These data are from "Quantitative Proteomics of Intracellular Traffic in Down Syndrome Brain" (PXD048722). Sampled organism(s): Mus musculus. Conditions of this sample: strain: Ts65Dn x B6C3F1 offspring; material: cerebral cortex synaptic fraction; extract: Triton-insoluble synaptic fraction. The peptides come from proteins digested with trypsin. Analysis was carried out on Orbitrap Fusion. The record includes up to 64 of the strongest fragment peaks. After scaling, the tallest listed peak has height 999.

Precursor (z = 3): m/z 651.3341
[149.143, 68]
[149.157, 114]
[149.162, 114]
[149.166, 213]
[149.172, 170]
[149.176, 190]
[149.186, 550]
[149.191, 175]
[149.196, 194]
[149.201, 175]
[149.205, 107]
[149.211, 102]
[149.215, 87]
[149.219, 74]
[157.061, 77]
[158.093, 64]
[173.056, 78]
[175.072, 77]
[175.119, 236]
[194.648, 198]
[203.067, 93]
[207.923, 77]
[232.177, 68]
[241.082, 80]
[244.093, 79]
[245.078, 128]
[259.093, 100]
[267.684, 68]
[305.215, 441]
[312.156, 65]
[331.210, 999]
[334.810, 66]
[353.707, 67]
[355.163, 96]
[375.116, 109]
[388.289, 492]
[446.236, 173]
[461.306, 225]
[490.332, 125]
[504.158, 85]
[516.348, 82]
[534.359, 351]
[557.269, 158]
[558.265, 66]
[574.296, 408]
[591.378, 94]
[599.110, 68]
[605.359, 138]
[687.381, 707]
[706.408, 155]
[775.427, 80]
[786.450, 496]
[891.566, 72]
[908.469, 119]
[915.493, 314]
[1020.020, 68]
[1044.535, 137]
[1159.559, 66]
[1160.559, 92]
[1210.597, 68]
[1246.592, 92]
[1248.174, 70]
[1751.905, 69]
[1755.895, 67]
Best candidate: TK(+304.21)GDSDEEVIQDGVR, probability 0.99
Modifications: a TMTpro tag on K2
Theoretical neutral mass: 1950.9819 Da
Bonds covered: 12 of 14
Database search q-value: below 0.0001
Neutral mass: 1950.980 Da
Order not fixed by the main ion series: T1-K2, G13-V14
Explained peaks:
331.210	y3
687.381	y6
786.450	y7
305.215	intact tag
574.296	y5
534.359	b2
915.493	y8
175.119	y1
446.236	y4
557.269	y5-17
706.408	b4
605.359	int. K(+304.21)GD
1044.535	y9
245.078	int. DE
490.332	int. K(+304.21)G
908.469	b6
375.116	int. GDSD
259.093	int. EE
591.378	b3
203.067	int. DS
1246.592	y11
1160.559	y10 iso1
516.348	b2-18
241.082	int. EE-18
775.427	b5-18
244.093	int. QD
173.056	int. GD
175.072	int. DS-28
267.684	b2^2
353.707	b4^2
1159.559	y10
158.093	y1-17